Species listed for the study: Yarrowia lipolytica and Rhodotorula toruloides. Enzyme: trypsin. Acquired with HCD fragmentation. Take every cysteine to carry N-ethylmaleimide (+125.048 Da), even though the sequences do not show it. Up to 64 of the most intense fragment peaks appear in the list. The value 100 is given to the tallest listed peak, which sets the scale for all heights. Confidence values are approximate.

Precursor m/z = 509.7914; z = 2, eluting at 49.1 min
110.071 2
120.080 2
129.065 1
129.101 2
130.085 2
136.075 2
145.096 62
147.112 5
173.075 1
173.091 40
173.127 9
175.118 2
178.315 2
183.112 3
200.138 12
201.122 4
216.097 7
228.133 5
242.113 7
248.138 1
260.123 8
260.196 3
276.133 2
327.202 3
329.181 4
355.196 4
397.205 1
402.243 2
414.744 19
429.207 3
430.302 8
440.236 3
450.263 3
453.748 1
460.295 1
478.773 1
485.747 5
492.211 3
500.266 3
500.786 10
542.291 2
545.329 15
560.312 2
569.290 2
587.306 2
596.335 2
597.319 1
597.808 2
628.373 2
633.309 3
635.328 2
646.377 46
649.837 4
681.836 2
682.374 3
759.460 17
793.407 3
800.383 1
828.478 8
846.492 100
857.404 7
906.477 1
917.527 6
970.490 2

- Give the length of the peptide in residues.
  Its length is 10 residues.

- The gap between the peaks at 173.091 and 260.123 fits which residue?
  Subtraction gives 87.032, which matches the residue mass of serine (S) (87.032).

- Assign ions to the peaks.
  - 147.112: y(1) +K
- 260.196: y(2) +I
- 430.302: y(4) +GL
- 545.329: y(5) +N(deam)
- 646.377: y(6) +T
- 759.460: y(7) +L
- 846.492: y(8) +S
- 917.527: y(9) +A
- 173.091: b(2) +TA
- 260.123: b(3) +S
- 129.101: y(1)-H2O
- 130.085: y(1)-NH3
- 628.373: y(6)-H2O
- 828.478: y(8)-H2O
- 414.744: y(8)-H2O++
- 450.263: y(9)-H2O++
- 242.113: b(3)-H2O
- 355.196: b(4)-H2O
- 145.096: a(2)
- 500.786: p-H2O++
- 173.127: internal SL-CO
- 183.112: internal SL-H2O
- 201.122: internal SL

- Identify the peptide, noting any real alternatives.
  - TASLTN(deam)GLIK | 0.99

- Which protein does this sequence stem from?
  eIF-2-alpha kinase activator GCN1 (Rt10032_c01g0019, A0A511K6M4, Rhodotorula toruloides), residues 146 to 155; the same sequence is also encoded elsewhere (other genes: 1).